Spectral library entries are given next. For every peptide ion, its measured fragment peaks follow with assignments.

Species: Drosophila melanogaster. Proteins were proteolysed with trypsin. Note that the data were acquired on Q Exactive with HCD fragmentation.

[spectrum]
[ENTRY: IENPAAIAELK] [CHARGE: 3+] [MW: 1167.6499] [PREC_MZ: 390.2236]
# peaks
(107.691 125)
(110.901 144)
(112.076 176)
(120.081 170)
(129.102 589) <y1-18>
(130.086 323) <y1-17>
(136.076 139)
(141.102 150)
(144.850 124)
(147.113 629) <y1>
(149.023 10000)
(157.134 292)
(167.034 905)
(169.097 203)
(179.435 145)
(185.129 540)
(201.088 305)
(207.359 128)
(215.138 278) <a2>
(219.582 136)
(228.792 135)
(235.143 140)
(240.133 172)
(243.134 588) <b2>
(256.165 199)
(260.197 540) <y2>
(303.751 507)
(305.700 179)
(314.171 362)
(323.093 155)
(347.722 345)
(348.226 379)
(357.175 688) <b3>
(369.140 178)
(371.226 214) <y3-18>
(407.896 138)
(454.230 229) <b4>
(460.274 462) <y4>
Conf.: confident, 99%

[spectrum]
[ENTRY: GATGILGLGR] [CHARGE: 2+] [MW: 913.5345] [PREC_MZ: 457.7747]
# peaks
(101.071 1409) <a2>
(102.055 944)
(110.072 861)
(112.088 637) <R-17 immonium>
(120.081 970)
(129.066 1542) <b2>
(129.103 10000)
(130.087 1041)
(136.076 864)
(143.118 1394) <internal-GI-28>
(147.077 1461)
(147.113 1521)
(156.150 1482)
(157.132 553)
(158.092 1345) <y1-17>
(169.134 708)
(171.113 750) <internal-GI>
(175.120 3394) <y1>
(183.113 565)
(183.150 1050)
(184.108 651)
(211.144 1174)
(212.104 801) <b3-18>
(215.114 1238) <y2-17>
(232.139 1159) <y2>
(269.125 2050) <b4-18>
(272.166 745)
(287.134 686) <b4>
(303.765 859)
(328.198 573) <y3-17>
(354.214 1238)
(385.219 682) <y4-17>
(402.246 5981) <y4>
(515.330 6777) <y5>
(530.375 698)
(602.359 731)
(628.413 1006) <y6>
(642.451 544)
(685.440 1882) <y7>
(786.486 1070) <y8>
Conf.: confident, 99%

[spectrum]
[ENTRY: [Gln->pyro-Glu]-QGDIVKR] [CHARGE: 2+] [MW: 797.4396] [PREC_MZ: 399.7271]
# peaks
(110.072 361)
(112.088 429) <R-17 immonium>
(115.087 432)
(116.071 477)
(120.081 1115)
(129.102 4028)
(130.087 424)
(136.076 386)
(141.066 503) <a2>
(141.102 395)
(147.113 763)
(158.092 605) <y1-17>
(169.061 1411) <b2>
(169.097 1396)
(173.129 1418)
(175.119 9082) <y1>
(183.113 405)
(185.165 507)
(187.108 432)
(187.144 994)
(201.124 2910)
(215.103 479)
(218.150 1130)
(226.119 459)
(228.171 375) <internal-VK>
(240.134 1257)
(258.186 831) <y4^2>
(284.088 1168) <b3>
(286.187 1533) <y2-17>
(289.188 352)
(303.214 6348) <y2>
(307.143 622)
(369.177 2896)
(385.257 827) <y3-17>
(386.240 3169)
(402.283 10000) <y3>
(412.268 379)
(470.249 361)
(515.366 1674) <y4>
(630.394 551) <y5>
Conf.: confident, 99%